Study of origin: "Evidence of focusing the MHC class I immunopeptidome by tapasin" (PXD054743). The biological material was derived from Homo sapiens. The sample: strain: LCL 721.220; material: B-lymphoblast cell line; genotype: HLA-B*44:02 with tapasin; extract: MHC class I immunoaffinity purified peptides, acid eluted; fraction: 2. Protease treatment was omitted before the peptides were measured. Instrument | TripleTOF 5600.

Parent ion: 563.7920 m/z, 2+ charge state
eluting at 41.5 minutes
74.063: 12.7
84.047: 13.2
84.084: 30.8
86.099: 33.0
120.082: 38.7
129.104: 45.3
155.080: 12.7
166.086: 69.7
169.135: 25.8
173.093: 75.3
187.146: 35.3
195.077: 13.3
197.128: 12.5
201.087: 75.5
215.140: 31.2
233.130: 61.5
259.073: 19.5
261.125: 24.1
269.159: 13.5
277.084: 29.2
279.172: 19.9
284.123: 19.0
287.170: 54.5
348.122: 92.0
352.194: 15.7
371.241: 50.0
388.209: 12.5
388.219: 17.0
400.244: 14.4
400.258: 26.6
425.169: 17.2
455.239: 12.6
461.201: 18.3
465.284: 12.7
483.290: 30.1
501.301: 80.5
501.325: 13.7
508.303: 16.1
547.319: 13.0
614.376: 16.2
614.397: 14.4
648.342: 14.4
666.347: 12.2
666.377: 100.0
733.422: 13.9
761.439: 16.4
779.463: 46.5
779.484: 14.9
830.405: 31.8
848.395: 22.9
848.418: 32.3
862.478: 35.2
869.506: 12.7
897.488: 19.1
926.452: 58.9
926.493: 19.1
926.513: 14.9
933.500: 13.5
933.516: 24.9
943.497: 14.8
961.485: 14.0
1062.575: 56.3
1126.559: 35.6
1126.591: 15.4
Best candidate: AEM(ox)ITGKTLF (50%) / AEM(ox)LTGKTLF (50%)
Ion assignments (first sequence):
74.063: 12.7 [unknown]
84.047: 13.2 [unknown]
84.084: 30.8 [unknown]
86.099: 33.0 [imm L/I]
120.082: 38.7 [imm F]
129.104: 45.3 [unknown]
155.080: 12.7 [unknown]
166.086: 69.7 [y1]
169.135: 25.8 [unknown]
173.093: 75.3 [a2]
187.146: 35.3 [unknown]
195.077: 13.3 [unknown]
197.128: 12.5 [unknown]
201.087: 75.5 [b2]
215.140: 31.2 [unknown]
233.130: 61.5 [unknown]
259.073: 19.5 [unknown]
261.125: 24.1 [unknown]
269.159: 13.5 [internal TGK-H2O]
277.084: 29.2 [unknown]
279.172: 19.9 [y2]
284.123: 19.0 [b3-CH4SO]
287.170: 54.5 [internal TGK]
348.122: 92.0 [b3]
352.194: 15.7 [unknown]
371.241: 50.0 [unknown]
388.209: 12.5 [unknown]
388.219: 17.0 [internal TGKT]
400.244: 14.4 [unknown]
400.258: 26.6 [unknown]
425.169: 17.2 [unknown]
455.239: 12.6 [y8-NH3 2+]
461.201: 18.3 [b4]
465.284: 12.7 [unknown]
483.290: 30.1 [unknown]
501.301: 80.5 [unknown]
501.325: 13.7 [unknown]
508.303: 16.1 [y4]
547.319: 13.0 [y5-H2O]
614.376: 16.2 [unknown]
614.397: 14.4 [unknown]
648.342: 14.4 [unknown]
666.347: 12.2 [unknown]
666.377: 100.0 [y6]
733.422: 13.9 [unknown]
761.439: 16.4 [unknown]
779.463: 46.5 [y7]
779.484: 14.9 [unknown]
830.405: 31.8 [b8-H2O]
848.395: 22.9 [unknown]
848.418: 32.3 [b8]
862.478: 35.2 [unknown]
869.506: 12.7 [unknown]
897.488: 19.1 [unknown]
926.452: 58.9 [unknown]
926.493: 19.1 [y8]
926.513: 14.9 [unknown]
933.500: 13.5 [a9]
933.516: 24.9 [unknown]
943.497: 14.8 [b9-H2O]
961.485: 14.0 [b9]
1062.575: 56.3 [unknown]
1126.559: 35.6 [unknown]
1126.591: 15.4 [unknown]